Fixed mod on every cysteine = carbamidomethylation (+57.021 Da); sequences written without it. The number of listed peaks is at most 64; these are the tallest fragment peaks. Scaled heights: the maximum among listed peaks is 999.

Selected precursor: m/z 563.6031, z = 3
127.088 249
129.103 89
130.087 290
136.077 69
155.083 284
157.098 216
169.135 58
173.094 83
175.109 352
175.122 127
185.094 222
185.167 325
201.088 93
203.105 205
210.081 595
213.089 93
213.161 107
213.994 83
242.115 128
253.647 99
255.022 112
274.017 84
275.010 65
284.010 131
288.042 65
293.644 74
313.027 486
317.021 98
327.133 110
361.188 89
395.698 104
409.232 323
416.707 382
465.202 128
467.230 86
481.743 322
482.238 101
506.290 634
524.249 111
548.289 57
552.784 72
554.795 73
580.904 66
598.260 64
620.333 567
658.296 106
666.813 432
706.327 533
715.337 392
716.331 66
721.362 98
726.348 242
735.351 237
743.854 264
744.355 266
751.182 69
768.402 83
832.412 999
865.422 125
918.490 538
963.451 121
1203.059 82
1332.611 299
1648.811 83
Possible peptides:
- TTGPPSGQMPDNPPHR: 0.99
Precursor error: +8.2 ppm
Explained intensity: 59%
Cleavages seen: 10 of 15
Source protein: Neuferricin (CYB5D2, Q8WUJ1)
Protein positions: 222-237
Measured neutral mass: 1687.787 Da
Residues the ladder does not order: P5-Q8, P14-H15
Explained peaks: y7+ at 832.412; y4+ at 506.290; y5+ at 620.333; y13-H2O++ at 706.327; y12++ at 666.813; y13++ at 715.337; y7++ at 416.707; a2+ at 175.109; y3+ at 409.232; y12+ at 1332.611; internal-GP at 155.083; y14++ M+1 at 744.355; y14++ at 743.854; internal-GP-CO at 127.088; b8+ at 726.348; y6+ at 735.351; b2-H2O+ at 185.094; b2+ at 203.105; b3-H2O+ at 242.115; y1+ at 175.122; y8+ at 963.451; internal-PDN at 327.133; y12-NH3++ at 658.296; y8++ at 482.238; y4++ at 253.647; internal-PD at 213.089; internal-PPSGQ at 467.230

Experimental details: Biological source: Homo sapiens. Proteins were proteolysed with trypsin. Ion dissociation was performed by HCD.